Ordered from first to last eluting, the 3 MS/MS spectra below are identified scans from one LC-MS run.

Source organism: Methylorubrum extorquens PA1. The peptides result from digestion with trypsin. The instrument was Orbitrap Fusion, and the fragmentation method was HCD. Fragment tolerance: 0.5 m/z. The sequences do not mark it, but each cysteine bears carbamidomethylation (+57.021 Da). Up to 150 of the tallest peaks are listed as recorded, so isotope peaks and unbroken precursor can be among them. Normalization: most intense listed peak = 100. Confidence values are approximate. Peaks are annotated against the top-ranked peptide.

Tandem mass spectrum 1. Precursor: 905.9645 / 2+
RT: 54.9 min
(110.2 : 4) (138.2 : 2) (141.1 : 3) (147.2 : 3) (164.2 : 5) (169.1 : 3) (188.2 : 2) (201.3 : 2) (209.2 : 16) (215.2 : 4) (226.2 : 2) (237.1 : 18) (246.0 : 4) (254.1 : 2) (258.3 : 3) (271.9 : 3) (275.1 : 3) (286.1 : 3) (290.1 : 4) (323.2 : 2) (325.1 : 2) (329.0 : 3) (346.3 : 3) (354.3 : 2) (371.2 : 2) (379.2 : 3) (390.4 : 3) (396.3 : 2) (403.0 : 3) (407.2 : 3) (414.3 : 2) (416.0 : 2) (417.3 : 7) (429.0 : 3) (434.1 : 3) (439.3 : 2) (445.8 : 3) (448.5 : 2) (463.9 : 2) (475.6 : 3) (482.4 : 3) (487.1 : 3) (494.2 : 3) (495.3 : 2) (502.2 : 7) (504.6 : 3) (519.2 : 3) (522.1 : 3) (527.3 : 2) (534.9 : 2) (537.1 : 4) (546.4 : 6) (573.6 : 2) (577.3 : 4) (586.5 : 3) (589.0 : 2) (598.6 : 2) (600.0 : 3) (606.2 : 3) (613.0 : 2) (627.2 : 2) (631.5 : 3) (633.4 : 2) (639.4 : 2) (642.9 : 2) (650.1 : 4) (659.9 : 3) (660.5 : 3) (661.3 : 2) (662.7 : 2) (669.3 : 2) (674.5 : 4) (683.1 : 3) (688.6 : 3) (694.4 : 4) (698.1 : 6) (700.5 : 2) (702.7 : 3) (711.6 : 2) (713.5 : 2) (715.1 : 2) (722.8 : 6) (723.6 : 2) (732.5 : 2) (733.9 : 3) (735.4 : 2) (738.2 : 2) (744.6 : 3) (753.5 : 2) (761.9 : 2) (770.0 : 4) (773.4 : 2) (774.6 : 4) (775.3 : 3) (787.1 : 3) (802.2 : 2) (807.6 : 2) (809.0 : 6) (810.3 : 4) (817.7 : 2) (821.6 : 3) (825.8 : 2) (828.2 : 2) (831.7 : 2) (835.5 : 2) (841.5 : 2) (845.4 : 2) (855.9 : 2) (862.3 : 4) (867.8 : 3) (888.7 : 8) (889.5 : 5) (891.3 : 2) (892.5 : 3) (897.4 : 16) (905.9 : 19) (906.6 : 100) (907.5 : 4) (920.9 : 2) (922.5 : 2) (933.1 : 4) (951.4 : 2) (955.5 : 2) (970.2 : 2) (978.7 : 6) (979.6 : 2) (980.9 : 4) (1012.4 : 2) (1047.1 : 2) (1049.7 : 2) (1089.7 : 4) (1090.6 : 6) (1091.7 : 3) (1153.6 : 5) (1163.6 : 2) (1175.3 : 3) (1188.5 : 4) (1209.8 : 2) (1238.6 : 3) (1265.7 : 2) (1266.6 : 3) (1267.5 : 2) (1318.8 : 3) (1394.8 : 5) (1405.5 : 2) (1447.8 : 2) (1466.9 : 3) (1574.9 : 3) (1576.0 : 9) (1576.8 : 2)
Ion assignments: 147.2 (y1+ +K); 275.1 (y2+ +Q); 346.3 (y3+ +A); 417.3 (y4+ +A); 546.4 (y5+ +E); 774.6 (y7+ +DI); 502.2 (y9++ +VE); 1089.7 (y10+ +S); 1188.5 (y11+ +V); 1574.9 (y15+); 237.1 (b2+ +HV); 407.2 (b4+ +GL); 494.2 (b5+ +S); 1265.7 (b12+); 1394.8 (b13+ +E); 698.1 (b13++); 1447.8 (b14-H2O+); 209.2 (a2+); 897.4 (prec-H2O++)
Match: HVGLSEVSVEDIEAAQK
P(correct): 0.99
Backbone bonds with an ion: 12 of 16 | Measured neutral mass: 1809.914 Da | Residues the ladder does not order: H1-V2, G3-L4, V9-E10, D11-I12

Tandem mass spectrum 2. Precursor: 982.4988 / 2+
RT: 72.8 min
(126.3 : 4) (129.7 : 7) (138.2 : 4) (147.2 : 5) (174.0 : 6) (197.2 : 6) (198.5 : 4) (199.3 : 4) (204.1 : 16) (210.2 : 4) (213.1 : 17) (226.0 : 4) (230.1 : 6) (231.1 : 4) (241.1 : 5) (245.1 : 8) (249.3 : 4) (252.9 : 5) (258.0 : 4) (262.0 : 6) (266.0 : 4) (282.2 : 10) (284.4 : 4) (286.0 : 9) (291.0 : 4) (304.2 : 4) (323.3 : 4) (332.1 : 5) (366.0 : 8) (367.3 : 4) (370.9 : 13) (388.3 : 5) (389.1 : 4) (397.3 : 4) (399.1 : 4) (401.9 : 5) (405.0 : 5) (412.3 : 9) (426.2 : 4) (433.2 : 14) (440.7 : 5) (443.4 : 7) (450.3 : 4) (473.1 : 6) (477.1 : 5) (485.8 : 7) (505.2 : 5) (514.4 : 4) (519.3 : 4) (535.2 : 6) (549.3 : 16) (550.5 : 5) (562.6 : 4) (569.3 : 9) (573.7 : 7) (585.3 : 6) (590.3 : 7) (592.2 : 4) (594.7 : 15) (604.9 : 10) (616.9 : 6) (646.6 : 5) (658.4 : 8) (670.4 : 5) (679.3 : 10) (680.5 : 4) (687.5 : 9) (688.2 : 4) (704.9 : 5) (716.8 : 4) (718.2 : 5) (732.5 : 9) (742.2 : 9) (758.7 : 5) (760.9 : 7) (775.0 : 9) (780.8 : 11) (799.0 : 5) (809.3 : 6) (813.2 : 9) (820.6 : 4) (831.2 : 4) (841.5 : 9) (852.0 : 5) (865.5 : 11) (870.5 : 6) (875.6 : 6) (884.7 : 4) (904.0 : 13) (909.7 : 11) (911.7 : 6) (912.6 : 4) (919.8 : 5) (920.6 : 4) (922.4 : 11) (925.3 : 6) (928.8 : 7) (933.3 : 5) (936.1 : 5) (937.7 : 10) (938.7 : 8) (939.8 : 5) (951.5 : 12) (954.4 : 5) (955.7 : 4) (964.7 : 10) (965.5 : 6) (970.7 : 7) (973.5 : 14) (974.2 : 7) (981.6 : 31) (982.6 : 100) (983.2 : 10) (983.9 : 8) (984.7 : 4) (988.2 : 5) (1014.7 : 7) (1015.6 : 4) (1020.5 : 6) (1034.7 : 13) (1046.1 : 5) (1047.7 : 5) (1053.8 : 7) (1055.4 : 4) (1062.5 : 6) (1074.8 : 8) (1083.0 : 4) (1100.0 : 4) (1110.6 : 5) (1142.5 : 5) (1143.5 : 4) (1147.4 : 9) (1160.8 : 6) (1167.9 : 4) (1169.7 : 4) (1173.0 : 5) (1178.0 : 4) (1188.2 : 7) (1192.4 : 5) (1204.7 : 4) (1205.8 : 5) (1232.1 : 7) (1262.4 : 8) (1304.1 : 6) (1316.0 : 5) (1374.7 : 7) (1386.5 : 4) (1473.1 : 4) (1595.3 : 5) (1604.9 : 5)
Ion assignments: 147.2 (y1+ +K); 262.0 (y2+ +D); 549.3 (y5+ +ATD); 1034.7 (y10+); 1147.4 (y11+ +L); 1204.7 (y12+ +G); 1374.7 (y14+ +GL); 1604.9 (y16+ +TE); 884.7 (y17++ +Y); 933.3 (y18++ +P); 197.2 (b2+ +VP); 590.3 (b5+ +YTE); 1142.5 (b11-H2O+); 332.1 (a3+); 973.5 (prec-H2O++); 550.5 (y5+ 13C); 1143.5 (b11-H2O+ 13C)
Match: VPYTEGLGLETVGVATDDK
P(correct): 0.99
Backbone bonds with an ion: 10 of 18 | Measured neutral mass: 1962.983 Da | Residues the ladder does not order: T4-E5, G6-L7, E10-V14, A15-D17

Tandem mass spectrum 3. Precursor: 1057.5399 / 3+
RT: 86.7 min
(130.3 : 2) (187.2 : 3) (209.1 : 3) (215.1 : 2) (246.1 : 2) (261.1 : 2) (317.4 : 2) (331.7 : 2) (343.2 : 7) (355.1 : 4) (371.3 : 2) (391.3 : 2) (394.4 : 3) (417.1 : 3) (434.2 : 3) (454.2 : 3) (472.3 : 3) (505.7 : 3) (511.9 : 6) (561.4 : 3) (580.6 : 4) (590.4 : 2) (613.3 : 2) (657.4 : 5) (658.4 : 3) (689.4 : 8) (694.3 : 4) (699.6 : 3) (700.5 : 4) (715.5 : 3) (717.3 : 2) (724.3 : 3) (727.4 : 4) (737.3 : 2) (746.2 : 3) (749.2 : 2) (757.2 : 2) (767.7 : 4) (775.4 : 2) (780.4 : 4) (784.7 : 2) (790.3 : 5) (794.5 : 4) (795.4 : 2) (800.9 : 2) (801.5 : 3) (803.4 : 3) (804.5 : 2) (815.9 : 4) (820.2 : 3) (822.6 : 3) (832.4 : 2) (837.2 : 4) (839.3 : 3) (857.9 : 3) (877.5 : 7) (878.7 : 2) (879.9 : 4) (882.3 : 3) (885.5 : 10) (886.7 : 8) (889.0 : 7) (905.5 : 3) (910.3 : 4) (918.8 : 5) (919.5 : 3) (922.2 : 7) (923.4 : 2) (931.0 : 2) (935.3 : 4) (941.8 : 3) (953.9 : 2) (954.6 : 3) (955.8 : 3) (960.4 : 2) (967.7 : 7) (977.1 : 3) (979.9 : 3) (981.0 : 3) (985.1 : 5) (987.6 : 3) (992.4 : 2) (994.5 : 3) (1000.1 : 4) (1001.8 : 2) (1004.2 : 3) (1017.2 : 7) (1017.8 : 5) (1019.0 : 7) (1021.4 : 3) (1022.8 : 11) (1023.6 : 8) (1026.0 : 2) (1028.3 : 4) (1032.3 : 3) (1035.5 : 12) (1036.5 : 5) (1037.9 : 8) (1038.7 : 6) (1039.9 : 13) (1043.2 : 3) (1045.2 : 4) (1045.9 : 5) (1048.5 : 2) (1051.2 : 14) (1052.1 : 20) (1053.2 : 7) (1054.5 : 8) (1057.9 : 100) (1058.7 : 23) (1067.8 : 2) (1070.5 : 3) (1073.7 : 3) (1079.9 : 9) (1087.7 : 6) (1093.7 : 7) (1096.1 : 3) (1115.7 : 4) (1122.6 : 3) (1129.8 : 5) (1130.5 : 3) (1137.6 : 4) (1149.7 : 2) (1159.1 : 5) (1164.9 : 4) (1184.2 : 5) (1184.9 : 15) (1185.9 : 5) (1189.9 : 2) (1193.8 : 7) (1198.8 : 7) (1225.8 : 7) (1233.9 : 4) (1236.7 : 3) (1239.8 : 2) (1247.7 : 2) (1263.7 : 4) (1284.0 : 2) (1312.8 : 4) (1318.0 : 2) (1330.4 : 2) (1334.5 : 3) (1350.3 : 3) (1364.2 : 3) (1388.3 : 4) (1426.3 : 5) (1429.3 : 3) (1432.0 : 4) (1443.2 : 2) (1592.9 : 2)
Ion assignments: 343.2 (y3+ +APR); 472.3 (y4+ +E); 885.5 (y7+ +WNL); 1022.8 (y8+ +H); 511.9 (y8++); 1263.7 (y11+ +AAV); 1592.9 (y14+ +TDL); 882.3 (y16++ +GL); 1115.7 (y21++); 1184.2 (y22++ +H); 215.1 (b2+ +TI); 954.6 (b19++); 1236.7 (b24++); 1350.3 (b26++ +NL); 889.0 (b18-H2O++); 187.2 (a2+); 1023.6 (y8+ 13C)
Match: TIGEFNAAHGPEAIGLTDLAAVHWNLEAPR
P(correct): 0.90
Backbone bonds with an ion: 11 of 29 | Organism: Methylorubrum extorquens | Measured neutral mass: 3169.598 Da | Residues the ladder does not order: T1-I2, G3-A8, G10-I14, G15-L16, T17-L19, A20-V22, N25-L26, A28-R30